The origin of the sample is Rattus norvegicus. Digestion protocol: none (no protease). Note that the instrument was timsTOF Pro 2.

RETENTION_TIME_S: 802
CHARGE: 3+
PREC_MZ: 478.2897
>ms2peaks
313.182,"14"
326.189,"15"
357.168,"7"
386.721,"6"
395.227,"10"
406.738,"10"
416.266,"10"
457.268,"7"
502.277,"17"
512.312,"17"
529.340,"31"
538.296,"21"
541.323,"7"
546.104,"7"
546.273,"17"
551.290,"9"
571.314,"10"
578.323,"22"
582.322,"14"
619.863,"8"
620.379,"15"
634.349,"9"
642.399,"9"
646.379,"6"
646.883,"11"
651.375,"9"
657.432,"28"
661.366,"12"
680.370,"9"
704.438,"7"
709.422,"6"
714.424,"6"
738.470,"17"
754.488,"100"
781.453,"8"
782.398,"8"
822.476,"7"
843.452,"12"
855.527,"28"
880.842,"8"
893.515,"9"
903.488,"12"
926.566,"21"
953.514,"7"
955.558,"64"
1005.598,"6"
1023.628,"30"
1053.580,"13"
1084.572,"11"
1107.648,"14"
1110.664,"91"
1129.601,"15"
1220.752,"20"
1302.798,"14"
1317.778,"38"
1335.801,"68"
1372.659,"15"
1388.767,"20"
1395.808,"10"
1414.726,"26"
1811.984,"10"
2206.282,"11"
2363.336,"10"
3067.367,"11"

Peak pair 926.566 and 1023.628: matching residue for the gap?
The residue mass of proline (P) is 97.053, which matches the gap of 97.062.

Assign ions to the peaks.
  529.340 y4
  657.432 y5 +K
  754.488 y6 +P
  855.527 y7 +T
  926.566 y8 +A
  1023.628 y9 +P
  512.312 y9^2
  1110.664 y10 +S
  619.863 y11^2 +K
  1335.801 y12 +P
  578.323 b6
  651.375 b12^2
  1005.598 y9-H2O
  1220.752 y11-H2O
  1317.778 y12-H2O
  661.366 b7-H2O
  313.182 PKS internal
  357.168 SPAT internal
  582.322 PKSPAT internal

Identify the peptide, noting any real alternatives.
1) PPKSPATPKQLRL | high

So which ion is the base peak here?
The peak at m/z 754.488 is assigned to y6, which represents the last 6 residues (PKQLRL), charge 1+.